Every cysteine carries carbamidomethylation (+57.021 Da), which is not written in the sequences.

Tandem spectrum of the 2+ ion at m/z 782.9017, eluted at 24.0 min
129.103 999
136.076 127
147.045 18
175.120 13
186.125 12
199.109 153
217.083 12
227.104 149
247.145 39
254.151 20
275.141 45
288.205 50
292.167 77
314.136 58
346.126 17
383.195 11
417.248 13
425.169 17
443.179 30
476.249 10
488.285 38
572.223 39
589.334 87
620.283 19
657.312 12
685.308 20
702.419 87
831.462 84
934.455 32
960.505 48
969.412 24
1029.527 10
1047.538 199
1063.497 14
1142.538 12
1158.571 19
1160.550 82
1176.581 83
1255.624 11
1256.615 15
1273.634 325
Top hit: YKPESEELTAERI - confident
PTMs: none
Calculated monoisotopic mass: 1563.7781 Da
Bonds covered: 10 of 12
From protein: Protein disulfide-isomerase (P4HB, P07237)
Protein positions: 327-339
Protein's organism: Homo sapiens
Precursor neutral mass: 1563.789 Da
Peak assignments: imm(Y) = 136.08, int(PE-CO) = 199.11, int(ES) = 217.08, int(PE) = 227.10, b2-NH3 = 275.14, y2 = 288.21, b2 = 292.17, int(PES) = 314.14, int(ESE) = 346.13, y3 = 417.25, int(PESE) = 443.18, y4 = 488.29, int(PESEE) = 572.22, y5 = 589.33, int(PESEEL) = 685.31, y6 = 702.42, y7 = 831.46, y8 = 960.51, y9-H2O = 1029.53, y9 = 1047.54, y10-H2O = 1158.57, y10 = 1176.58, y11-H2O = 1255.62, y11-NH3 = 1256.62, y11 = 1273.63

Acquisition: The sample was prepared from Homo sapiens. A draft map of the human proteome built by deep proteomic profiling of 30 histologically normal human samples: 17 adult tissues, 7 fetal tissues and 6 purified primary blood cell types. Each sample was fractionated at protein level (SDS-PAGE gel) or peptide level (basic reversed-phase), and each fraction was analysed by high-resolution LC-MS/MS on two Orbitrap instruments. Conditions of this sample: clinical group: histologically normal; time: adult; material: B cells; extract: basic reversed-phase peptide fractionation; method: basic reversed-phase fractionation, LTQ Orbitrap Velos; fraction: 05. The spectra were recorded with HCD fragmentation.